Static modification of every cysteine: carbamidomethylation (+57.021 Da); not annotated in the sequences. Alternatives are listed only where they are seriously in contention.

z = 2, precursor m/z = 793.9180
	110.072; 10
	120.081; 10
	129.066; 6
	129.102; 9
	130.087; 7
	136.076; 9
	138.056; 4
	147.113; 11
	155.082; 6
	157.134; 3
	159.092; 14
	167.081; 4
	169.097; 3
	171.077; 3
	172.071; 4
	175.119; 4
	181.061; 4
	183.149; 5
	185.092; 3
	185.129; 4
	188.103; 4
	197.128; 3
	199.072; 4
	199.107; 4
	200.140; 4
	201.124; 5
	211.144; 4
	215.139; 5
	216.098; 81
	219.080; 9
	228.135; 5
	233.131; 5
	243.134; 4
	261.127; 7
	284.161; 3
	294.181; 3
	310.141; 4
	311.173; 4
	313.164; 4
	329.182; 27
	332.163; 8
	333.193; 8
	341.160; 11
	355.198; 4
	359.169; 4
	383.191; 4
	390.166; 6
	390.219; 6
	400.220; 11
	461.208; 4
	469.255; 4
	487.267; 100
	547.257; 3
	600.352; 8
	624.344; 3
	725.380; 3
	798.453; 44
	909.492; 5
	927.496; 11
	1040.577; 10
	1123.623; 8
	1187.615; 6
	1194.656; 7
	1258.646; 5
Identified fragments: 147.113 is y1 +K | 333.193 is y2 +W | 390.219 is y3 +G | 487.267 is y4 +P | 600.352 is y5 +L | 798.453 is y7 +PT | 927.496 is y8 +E | 1040.577 is y9 +L | 1187.615 is y10 +M(ox) | 1258.646 is y11 +A | 216.098 is b2 +TN | 329.182 is b3 +L | 400.220 is b4 +A | 547.257 is b5 +M(ox) | 129.102 is y1-18 | 130.087 is y1-17 | 469.255 is y4-18 | 909.492 is y8-18 | 1123.623 is y10-64 | 1194.656 is y11-64 | 199.072 is b2-17 | 311.173 is b3-18 | 383.191 is b4-17 | 725.380 is b7-64 | 188.103 is a2 | 155.082 is internal PG | 157.134 is internal LA-28 | 183.149 is internal LP-28 | 185.129 is internal LA | 197.128 is internal TL-18 | 199.107 is internal PT | 200.140 is internal NL-28 | 211.144 is internal LP | 215.139 is internal TL | 219.080 is internal AM(ox) | 228.135 is internal NL | 233.131 is internal M(ox)L-28 | 243.134 is internal LE | 261.127 is internal M(ox)L | 332.163 is internal LAM(ox) | 341.160 is internal PGW | 461.208 is internal AM(ox)LE | 159.092 is Imm-W
Plausible peptides:
1. TNLAM(ox)LEPTLPGWK (99%)
Mods: oxidation on M5 | Chemical formula: C72H115N17O21S | Calculated mass: 1585.8174 Da | Precursor error: +2.5 ppm | Cleavages seen: 11 of 13 | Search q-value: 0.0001 | Source protein: Phosphoenolpyruvate carboxykinase [GTP] (pck-2, O02286) | Protein positions: 322-335 | Measured neutral mass: 1585.821 Da | Residues the ladder does not order: T1-N2, P8-T9

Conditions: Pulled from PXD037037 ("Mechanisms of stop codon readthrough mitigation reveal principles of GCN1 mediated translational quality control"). Species listed for the study: Caenorhabditis elegans and Homo sapiens. Digestion of the proteins employed trypsin. These are HCD spectra acquired on Q Exactive HF.